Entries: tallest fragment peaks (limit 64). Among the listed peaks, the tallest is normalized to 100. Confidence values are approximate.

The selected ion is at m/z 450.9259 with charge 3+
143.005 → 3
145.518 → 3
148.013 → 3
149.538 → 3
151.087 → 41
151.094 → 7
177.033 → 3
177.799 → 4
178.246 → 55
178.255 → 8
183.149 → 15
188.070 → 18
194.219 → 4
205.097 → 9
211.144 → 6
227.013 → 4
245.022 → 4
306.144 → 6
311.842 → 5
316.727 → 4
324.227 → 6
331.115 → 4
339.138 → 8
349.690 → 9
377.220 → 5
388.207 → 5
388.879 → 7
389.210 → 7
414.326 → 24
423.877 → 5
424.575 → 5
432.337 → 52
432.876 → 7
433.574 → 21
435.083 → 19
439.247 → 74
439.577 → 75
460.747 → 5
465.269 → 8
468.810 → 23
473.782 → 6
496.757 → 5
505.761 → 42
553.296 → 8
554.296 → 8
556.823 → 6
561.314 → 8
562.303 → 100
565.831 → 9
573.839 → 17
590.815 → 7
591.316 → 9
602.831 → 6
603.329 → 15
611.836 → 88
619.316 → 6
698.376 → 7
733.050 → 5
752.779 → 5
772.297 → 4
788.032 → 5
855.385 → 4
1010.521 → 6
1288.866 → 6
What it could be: {"KVLPTNHRVTW": "99%"}
Calculated mass: 1349.7568 Da; Precursor mass error: -0.7 ppm; Share of listed intensity explained: 37%; Backbone bonds with an ion: 8 of 10; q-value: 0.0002; Protein match: Guanine nucleotide exchange factor VAV3 (VAV3, Q9UKW4); Protein's organism: Homo sapiens; Precursor neutral mass: 1349.756 Da; Order taken from the database: P4-N6
Matched peaks: y1 (205.10) | b2-NH3 (211.14) | y2 (306.14) | b3-NH3 (324.23) | y5++ (349.69) | b8-NH3++ (465.27) | b8++ (473.78) | y8-H2O++ (496.76) | y8++ (505.76) | y9-H2O++ (553.30) | y4 (561.31) | y9++ (562.30) | b10++ (573.84) | y10-H2O++ (602.83) | y10-NH3++ (603.33) | y10++ (611.84) | y5 (698.38) | y8 (1010.52)

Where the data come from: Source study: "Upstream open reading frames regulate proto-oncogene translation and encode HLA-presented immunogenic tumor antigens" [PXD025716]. Source species: Homo sapiens. Recorded for this sample: material: CD34-enriched hematopoietic progenitor cells from mobilized blood; clinical group: benign (no hematological malignancy); extract: HLA class I peptides (W6/32 immunoaffinity); method: nano-LC-MS/MS, Orbitrap Fusion Lumos, CID, positive. The samples were not digested with a protease. The experiment used CID for fragmentation.